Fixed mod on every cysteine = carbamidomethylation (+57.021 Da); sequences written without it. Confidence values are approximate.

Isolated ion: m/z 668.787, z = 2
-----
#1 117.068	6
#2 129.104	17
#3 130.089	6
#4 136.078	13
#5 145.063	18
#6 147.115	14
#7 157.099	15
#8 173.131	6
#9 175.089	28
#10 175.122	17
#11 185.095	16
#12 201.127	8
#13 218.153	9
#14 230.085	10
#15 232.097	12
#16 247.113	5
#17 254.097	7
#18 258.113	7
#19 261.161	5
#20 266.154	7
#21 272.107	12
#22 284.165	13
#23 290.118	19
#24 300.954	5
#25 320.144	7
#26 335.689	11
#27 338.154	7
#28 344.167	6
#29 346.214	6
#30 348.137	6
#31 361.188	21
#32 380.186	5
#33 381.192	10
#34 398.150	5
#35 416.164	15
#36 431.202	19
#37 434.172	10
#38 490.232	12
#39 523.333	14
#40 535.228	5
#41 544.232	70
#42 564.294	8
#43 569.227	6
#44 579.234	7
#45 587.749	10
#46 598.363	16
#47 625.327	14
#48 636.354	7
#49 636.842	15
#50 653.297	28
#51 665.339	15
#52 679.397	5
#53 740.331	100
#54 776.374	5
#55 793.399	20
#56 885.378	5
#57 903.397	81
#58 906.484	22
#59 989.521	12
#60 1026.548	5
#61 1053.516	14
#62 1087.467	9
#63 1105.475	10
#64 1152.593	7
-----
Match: SGSW(ox)YSYEGER (90%)
Modified residues: oxidation on W4
Molecular formula: C58H77N15O22
Calculated mass: 1335.5368 Da
Share of listed intensity explained: 51%
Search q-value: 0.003
Source protein: Protein RecA (recA, A0A1D2LR48)
Position in protein: 285-295
Neutral mass: 1335.559 Da
Peak labels: 117.068 [a2] | 136.078 [imm(Y)] | 145.063 [b2] | 175.122 [y1] | 232.097 [b3] | 272.107 [internal SW(ox)-H2O] | 290.118 [internal SW(ox)] | 361.188 [y3] | 416.164 [b4-H2O] | 434.172 [b4] | 490.232 [y4] | 544.232 [y8-H2O++] | 579.234 [b5-H2O] | 587.749 [y9-H2O++] | 653.297 [y5] | 740.331 [y6] | 885.378 [y7-H2O] | 903.397 [y7] | 1087.467 [y8-H2O] | 1105.475 [y8]

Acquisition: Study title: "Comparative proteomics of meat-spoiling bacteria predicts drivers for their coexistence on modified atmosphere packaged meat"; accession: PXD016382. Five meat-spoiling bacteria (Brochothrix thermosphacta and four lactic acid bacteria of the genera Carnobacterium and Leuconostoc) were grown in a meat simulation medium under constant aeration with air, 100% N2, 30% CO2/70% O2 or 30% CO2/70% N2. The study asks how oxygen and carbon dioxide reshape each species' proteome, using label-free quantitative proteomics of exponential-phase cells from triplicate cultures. The sample: material: bacterial cells; medium: meat simulation medium; time: exponential growth phase. The enzyme used for digestion was trypsin. Tandem mass spectra were obtained on Q Exactive HF-X by means of HCD fragmentation.